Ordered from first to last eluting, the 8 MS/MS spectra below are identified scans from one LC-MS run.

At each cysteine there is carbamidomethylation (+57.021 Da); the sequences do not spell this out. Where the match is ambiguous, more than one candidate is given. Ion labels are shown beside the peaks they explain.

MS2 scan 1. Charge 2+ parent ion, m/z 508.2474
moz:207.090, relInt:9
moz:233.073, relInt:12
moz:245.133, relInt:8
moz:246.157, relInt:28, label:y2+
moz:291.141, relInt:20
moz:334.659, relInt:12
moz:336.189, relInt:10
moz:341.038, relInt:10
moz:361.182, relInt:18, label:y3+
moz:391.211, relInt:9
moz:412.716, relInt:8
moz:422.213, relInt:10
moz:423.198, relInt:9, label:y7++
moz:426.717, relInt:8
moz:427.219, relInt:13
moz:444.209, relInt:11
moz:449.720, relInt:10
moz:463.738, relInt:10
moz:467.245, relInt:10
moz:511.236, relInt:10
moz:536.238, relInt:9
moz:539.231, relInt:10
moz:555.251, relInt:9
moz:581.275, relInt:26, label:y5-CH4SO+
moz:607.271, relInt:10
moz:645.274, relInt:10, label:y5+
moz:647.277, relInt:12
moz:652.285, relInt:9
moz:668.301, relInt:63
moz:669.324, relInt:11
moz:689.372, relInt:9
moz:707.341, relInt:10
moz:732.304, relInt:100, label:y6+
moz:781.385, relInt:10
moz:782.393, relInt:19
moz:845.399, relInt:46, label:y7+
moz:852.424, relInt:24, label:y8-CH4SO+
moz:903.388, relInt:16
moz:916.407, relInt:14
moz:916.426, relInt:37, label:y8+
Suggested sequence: VALSHM[Oxidation]DAR [0.99]
Calculated mass: 1014.4917 Da | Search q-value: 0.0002 | Residues the ladder does not order: H5-M6, A8-R9

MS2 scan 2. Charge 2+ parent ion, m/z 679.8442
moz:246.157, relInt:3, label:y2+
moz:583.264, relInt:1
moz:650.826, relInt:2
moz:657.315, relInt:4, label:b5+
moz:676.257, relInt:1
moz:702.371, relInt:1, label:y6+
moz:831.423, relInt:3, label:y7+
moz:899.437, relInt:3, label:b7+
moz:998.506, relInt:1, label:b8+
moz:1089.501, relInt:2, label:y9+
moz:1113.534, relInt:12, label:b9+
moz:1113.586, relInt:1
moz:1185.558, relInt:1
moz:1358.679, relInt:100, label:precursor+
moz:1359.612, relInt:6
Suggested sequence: IREEEIEVDAR [0.99]
Calculated mass: 1357.6838 Da | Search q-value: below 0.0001 | Residues the ladder does not order: I1-R2, I6-E7, A10-R11

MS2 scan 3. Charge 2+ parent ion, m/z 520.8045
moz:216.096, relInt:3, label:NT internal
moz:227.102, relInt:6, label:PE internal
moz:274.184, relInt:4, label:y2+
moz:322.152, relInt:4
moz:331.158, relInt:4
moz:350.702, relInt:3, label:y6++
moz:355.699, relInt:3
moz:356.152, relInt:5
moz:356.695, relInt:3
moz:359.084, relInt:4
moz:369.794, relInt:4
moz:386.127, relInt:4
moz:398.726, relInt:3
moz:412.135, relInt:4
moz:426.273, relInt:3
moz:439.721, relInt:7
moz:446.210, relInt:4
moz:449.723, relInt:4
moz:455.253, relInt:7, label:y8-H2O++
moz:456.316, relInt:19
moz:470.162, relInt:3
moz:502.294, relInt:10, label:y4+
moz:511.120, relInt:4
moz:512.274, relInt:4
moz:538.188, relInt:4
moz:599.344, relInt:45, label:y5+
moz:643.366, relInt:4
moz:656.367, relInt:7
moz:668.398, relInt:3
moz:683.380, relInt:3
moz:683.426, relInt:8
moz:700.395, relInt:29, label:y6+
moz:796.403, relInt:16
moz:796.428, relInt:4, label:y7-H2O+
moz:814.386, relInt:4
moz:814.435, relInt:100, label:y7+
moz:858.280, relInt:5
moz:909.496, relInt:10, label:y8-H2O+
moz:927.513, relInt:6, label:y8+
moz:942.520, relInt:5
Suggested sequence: IINTPEVVR [0.99]
Calculated mass: 1039.6026 Da | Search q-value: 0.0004 | Residues the ladder does not order: E6-V7, V8-R9

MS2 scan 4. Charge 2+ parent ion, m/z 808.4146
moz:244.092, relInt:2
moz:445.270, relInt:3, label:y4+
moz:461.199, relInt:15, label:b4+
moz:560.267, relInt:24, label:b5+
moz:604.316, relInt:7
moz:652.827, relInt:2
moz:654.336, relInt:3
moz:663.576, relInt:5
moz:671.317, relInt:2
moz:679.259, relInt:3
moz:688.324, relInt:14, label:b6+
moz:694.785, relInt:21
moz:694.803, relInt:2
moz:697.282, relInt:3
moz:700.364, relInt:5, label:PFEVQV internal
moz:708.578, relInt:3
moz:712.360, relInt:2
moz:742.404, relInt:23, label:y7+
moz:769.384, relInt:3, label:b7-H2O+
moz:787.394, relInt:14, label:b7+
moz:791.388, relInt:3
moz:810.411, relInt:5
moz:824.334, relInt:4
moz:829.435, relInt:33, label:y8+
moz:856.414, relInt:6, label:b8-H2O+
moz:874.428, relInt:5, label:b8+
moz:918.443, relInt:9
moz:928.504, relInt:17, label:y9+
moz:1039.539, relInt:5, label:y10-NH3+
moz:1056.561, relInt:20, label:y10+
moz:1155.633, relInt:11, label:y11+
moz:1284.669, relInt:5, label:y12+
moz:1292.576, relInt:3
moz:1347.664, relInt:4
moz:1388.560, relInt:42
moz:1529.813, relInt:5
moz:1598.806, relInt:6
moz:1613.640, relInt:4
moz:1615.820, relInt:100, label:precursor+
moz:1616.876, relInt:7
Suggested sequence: SPFEVQVSPEAGIQK [0.99]
Calculated mass: 1614.8253 Da | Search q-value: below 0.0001 | Residues the ladder does not order: S1-F3, P9-A11, G12-K15

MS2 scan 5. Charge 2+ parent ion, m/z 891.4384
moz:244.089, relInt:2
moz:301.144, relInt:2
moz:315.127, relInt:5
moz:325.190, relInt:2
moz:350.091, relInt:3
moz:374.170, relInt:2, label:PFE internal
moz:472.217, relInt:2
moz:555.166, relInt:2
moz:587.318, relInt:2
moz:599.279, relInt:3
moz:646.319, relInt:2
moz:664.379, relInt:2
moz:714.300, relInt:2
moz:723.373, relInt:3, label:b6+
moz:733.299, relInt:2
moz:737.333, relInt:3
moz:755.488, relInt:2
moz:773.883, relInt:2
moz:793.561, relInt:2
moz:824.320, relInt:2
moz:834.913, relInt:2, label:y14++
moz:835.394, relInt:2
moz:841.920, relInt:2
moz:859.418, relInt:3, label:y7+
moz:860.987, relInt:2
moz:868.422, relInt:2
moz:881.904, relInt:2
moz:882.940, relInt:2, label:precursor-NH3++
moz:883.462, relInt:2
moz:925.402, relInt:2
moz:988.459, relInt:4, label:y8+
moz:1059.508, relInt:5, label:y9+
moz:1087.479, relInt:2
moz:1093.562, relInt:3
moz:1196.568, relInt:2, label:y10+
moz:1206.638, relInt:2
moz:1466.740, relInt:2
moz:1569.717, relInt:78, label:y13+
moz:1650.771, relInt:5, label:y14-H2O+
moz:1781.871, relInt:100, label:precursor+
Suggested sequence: LVPFEHAESTYGLYR [0.90]
Calculated mass: 1780.8784 Da | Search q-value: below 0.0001 | Residues the ladder does not order: P3-E5, S9-R15

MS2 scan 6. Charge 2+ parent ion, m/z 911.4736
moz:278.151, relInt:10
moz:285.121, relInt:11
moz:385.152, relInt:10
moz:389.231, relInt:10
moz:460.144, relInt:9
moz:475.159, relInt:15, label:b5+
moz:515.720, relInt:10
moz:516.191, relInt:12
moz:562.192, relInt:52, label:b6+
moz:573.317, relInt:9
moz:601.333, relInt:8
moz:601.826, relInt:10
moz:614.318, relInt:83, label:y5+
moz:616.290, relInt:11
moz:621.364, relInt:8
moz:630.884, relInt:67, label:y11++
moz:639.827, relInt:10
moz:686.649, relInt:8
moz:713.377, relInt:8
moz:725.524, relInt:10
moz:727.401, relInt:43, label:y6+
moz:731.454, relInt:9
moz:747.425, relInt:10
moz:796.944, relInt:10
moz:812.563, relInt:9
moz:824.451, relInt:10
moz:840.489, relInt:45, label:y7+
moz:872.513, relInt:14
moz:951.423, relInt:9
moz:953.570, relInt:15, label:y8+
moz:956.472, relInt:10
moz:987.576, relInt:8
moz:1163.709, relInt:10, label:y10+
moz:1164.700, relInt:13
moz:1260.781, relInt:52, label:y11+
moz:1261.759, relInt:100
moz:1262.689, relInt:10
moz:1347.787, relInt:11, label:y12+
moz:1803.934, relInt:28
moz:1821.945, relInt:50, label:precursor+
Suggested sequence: CAADGSPPLLLLPENVR [0.90]
Calculated mass: 1820.9455 Da | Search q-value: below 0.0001 | Residues the ladder does not order: C1-G5, P8-L9, P13-R17

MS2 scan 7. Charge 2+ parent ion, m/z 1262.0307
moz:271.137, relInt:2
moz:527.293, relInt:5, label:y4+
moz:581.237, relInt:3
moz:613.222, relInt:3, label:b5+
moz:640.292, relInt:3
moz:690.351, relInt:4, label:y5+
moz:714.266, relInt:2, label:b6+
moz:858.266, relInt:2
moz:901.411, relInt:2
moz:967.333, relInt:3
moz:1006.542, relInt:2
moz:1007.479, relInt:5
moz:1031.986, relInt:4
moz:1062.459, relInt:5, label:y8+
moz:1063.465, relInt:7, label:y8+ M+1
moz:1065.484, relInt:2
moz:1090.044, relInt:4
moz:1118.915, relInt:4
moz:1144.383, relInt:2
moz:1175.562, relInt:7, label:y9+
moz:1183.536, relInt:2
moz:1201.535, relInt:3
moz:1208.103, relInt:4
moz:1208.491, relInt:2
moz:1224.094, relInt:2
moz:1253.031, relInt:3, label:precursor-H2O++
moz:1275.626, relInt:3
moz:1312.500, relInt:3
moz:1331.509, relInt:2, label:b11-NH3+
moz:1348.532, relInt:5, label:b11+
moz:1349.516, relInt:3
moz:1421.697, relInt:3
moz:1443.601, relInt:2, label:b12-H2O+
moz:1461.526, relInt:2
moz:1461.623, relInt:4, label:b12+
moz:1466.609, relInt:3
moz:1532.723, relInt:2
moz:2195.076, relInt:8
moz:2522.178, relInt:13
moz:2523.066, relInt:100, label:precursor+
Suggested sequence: SQM[Oxidation]YSTDYDQILPDCYPWPK [0.90]
Calculated mass: 2522.0770 Da | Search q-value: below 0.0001 | Residues the ladder does not order: S1-S5, D7-I11, P13-C15, P17-K20

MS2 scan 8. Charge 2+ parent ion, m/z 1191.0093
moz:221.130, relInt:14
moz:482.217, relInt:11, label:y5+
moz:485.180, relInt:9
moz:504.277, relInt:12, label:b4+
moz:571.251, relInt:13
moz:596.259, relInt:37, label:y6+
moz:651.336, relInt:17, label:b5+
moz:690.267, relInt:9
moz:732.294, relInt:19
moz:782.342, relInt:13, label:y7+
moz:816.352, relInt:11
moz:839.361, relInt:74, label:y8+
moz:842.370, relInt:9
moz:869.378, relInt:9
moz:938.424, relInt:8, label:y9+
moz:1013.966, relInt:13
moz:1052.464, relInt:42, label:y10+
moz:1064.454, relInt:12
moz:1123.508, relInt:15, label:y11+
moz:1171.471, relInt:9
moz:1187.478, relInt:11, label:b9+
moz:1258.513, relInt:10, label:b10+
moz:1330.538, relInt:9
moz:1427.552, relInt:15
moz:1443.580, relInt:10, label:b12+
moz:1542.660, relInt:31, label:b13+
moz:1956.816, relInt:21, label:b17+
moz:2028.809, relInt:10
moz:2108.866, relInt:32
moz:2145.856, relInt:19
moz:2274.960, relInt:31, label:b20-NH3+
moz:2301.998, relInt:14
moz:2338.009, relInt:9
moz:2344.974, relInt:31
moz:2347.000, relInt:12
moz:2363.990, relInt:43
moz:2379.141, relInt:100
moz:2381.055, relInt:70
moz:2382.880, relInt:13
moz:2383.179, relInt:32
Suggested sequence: IYINFCDM[Oxidation]NAANVGWNGSTFA [0.99]
Calculated mass: 2380.0253 Da | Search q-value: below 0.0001 | Residues the ladder does not order: I1-N4, C6-N9, S18-A21

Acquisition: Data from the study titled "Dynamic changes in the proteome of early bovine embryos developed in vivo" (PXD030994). Origin (species): Bos taurus. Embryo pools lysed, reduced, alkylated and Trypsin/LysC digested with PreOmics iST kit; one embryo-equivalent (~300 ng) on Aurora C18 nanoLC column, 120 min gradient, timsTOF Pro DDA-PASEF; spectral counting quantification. Recorded for this sample: strain: Holstein (donor dams); material: pooled embryos; setting: developed in vivo; time: blastocyst. Digestion was done with trypsin. The instrument in this experiment was timsTOF Pro.